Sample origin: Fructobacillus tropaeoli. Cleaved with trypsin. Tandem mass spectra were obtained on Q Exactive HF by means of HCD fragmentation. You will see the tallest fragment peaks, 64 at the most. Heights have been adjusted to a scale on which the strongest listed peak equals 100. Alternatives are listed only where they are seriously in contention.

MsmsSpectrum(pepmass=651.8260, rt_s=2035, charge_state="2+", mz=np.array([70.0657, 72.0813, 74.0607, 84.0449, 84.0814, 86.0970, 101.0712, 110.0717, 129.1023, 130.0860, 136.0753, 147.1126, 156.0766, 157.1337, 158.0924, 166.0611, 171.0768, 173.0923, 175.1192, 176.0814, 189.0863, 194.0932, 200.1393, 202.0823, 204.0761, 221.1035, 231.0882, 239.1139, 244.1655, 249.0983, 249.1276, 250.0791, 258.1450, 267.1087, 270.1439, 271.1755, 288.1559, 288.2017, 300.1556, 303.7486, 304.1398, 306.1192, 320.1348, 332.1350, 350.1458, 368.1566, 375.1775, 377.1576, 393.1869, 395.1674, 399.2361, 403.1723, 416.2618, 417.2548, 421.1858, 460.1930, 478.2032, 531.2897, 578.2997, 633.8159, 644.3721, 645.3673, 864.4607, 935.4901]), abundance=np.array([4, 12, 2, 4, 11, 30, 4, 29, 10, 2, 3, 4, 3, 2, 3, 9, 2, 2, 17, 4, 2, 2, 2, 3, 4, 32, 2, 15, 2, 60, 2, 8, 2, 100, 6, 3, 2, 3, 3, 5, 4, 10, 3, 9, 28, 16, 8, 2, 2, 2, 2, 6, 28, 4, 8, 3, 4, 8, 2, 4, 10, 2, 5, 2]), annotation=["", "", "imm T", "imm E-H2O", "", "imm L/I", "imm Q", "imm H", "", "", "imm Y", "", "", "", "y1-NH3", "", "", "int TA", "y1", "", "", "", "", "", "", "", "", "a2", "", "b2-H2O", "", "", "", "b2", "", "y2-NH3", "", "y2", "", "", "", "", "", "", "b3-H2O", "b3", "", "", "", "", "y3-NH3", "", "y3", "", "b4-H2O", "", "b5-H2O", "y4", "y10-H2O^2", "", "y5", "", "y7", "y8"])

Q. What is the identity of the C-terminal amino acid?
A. Arginine [R].

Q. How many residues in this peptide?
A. 11 residues long.

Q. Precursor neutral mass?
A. 1301.637 Da, from (m/z − 1.00728) × 2.

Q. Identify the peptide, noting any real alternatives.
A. EHTAGYIDQIR (0.99)

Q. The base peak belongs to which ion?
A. The signal at m/z 267.1087 corresponds to b2, namely the first 2 residues (EH), charge 1+.

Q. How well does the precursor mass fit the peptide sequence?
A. Error in ppm: +0.8 (calculated m/z 651.8255).